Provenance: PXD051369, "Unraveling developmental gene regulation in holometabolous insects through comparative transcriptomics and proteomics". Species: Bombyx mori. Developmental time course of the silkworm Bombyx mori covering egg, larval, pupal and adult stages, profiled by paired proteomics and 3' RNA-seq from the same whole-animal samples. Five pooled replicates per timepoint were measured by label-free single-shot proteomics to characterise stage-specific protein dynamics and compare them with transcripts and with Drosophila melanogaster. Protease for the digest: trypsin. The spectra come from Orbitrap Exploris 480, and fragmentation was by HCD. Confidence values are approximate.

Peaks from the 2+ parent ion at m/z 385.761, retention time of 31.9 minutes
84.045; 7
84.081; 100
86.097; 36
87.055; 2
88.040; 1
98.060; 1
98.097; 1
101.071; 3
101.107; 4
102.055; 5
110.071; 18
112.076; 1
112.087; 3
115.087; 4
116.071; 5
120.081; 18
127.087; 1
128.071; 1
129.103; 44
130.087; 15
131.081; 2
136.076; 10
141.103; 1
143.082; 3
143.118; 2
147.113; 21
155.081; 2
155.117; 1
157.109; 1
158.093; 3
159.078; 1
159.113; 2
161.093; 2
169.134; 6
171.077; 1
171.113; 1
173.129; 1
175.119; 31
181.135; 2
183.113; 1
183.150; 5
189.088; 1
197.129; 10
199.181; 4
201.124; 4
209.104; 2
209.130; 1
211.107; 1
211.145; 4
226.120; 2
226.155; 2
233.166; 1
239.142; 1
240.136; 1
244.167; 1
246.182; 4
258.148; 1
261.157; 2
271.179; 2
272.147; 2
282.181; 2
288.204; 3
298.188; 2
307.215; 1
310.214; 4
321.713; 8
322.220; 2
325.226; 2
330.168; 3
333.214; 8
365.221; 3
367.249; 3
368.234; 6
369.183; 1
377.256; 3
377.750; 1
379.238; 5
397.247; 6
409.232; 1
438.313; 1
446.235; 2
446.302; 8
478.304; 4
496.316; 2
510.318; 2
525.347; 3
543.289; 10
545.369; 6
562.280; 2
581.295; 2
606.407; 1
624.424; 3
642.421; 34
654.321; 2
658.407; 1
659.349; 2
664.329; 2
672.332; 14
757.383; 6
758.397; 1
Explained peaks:
y1 +K	147.113
y2 +V	246.182
y4 +SL	446.302
y5 +V	545.369
b2 +PK	226.155
b3 +V	325.226
b5 +SL	525.347
b6 +V	624.424
y1-18	129.103
y1-17	130.087
b2-17	209.130
b3-18	307.215
b6-18	606.407
prec-17^2	377.256
immonium K-17	84.081
immonium L/I	86.097
immonium K	101.107
Likeliest peptide: PKVSLVK 45%; else PKVVTVK 10%; else KPISVVK 5%; else something unlisted 40%
Another sequence also explains some of the peaks.